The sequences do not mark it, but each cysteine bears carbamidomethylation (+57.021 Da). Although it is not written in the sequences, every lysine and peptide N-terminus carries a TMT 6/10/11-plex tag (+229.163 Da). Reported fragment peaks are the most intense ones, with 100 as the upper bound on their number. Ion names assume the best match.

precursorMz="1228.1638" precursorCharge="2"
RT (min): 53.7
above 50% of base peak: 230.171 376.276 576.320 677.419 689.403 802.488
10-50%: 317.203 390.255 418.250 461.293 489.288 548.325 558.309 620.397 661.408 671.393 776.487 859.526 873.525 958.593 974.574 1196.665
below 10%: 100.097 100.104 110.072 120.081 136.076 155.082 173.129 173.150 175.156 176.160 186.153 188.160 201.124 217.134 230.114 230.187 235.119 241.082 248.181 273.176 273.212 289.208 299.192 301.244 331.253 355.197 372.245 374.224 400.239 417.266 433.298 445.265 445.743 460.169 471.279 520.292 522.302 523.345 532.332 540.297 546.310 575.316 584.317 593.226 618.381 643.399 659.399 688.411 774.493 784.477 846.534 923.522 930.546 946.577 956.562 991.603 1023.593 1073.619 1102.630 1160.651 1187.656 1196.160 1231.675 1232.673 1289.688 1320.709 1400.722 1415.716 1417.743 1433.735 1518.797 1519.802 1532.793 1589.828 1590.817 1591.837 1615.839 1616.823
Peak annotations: 120.081 -> Imm-F | 155.082 -> int. GP | 173.129 -> int. SL-CO | 201.124 -> int. SL | 230.114 -> int. TQ | 230.171 -> whole tag | 289.208 -> a1 | 317.203 -> b1 | 376.276 -> y1 | 390.255 -> a2 | 400.239 -> b2-H2O | 418.250 -> b2 | 460.169 -> int. QESD | 461.293 -> a3 | 471.279 -> b3-H2O | 489.288 -> b3 | 523.345 -> y2 | 548.325 -> a4 | 558.309 -> b4-H2O | 576.320 -> b4 | 620.397 -> y3 | 661.408 -> a5 | 671.393 -> b5-H2O | 677.419 -> y4 | 689.403 -> b5 | 774.493 -> a6 | 776.487 -> y5 | 784.477 -> b6-H2O | 802.488 -> b6 | 859.526 -> y6-CH4SO | 873.525 -> b7 | 923.522 -> y6 | 946.577 -> a8 | 956.562 -> b8-H2O | 958.593 -> y7-CH4SO | 974.574 -> b8 | 1073.619 -> y8-CH4SO | 1102.630 -> b9 | 1160.651 -> y9-CH4SO | 1196.160 -> precursor-CH4SO(2+) | 1196.665 -> precursor-CH4SO(2+) isotope | 1231.675 -> b10 | 1232.673 -> b10 isotope | 1289.688 -> y10-CH4SO | 1415.716 -> b12-H2O | 1433.735 -> b12 | 1518.797 -> y12-CH4SO | 1519.802 -> y12-CH4SO isotope | 1532.793 -> b13 | 1589.828 -> y13-CH4SO | 1615.839 -> b14-CH4SO
Candidates, best first: {"STASLLATQESDVM[Oxidation]VGPFK": "99%"}
Modifications: oxidation on M14 | Formula: C102[13C]8H181N23[15N]2O35S | Calculated monoisotopic mass: 2454.3082 Da | Mass error: +2.0 ppm | Cleavages seen: 17 of 18 | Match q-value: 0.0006 | Protein: PALM2-AKAP2 fusion protein (Pakap, O54931) | Protein positions: 908-926 | Species: Mus musculus

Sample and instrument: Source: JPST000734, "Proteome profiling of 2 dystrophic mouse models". Species: Mus musculus. The sample: strain: C57BL/6 background; material: tibialis anterior muscle; health: mixed: healthy and Duchenne muscular dystrophy models; time: 16 weeks of age; multiplexed genotypes: wild type, mdx, mdx52 (3 mice each); fraction: IEF fraction 46. Protease: trypsin. The measurements used Q Exactive as the mass spectrometer and HCD for fragmentation.